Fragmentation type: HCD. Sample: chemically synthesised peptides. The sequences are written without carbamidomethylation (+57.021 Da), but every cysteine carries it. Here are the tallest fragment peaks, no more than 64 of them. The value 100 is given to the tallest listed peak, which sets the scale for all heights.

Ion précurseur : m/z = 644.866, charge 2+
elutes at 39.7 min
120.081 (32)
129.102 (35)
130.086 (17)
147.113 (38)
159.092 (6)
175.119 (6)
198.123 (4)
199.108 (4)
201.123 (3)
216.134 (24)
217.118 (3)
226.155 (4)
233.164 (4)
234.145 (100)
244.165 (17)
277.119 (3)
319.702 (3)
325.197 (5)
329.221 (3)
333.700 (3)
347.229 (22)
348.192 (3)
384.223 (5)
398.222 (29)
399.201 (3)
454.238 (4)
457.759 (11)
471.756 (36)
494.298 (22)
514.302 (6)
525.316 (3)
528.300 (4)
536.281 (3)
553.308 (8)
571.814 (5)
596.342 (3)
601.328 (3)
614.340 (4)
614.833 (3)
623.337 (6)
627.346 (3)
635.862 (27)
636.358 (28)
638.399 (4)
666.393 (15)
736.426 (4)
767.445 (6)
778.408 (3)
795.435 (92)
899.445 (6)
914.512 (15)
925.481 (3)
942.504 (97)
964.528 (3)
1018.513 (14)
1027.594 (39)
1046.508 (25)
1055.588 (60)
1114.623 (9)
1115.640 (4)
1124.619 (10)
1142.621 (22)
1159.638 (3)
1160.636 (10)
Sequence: PAREVLEFLSK, probability 99%
PTMs: none; Elemental formula: C59H97N15O17; Calculated monoisotopic mass: 1287.7187 Da; Matched intensity: 85%; Neutral mass: 1287.717 Da
Annotation: {"imm F": 120.081, "y1-H2O": 129.102, "y1-NH3": 130.086, "y1": 147.113, "internal LS": 201.123, "y2-H2O": 216.134, "y2-NH3": 217.118, "y2": 234.145, "internal EF": 277.119, "b3": 325.197, "y3-H2O": 329.221, "b6++": 333.700, "y3": 347.229, "internal FLS": 348.192, "b7++": 398.222, "b4": 454.238, "b8++": 471.756, "y4": 494.298, "a5": 525.316, "b9++": 528.300, "b5-NH3": 536.281, "b5": 553.308, "b10++": 571.814, "y10++": 596.342, "y5": 623.337, "precursor-H2O++": 635.862, "precursor-NH3++": 636.358, "a6": 638.399, "b6": 666.393, "y6": 736.426, "a7": 767.445, "b7-NH3": 778.408, "b7": 795.435, "a8": 914.512, "b8-NH3": 925.481, "b8": 942.504, "y8": 964.528, "a9": 1027.594, "b9": 1055.588, "a10": 1114.623, "b10-H2O": 1124.619, "b10": 1142.621}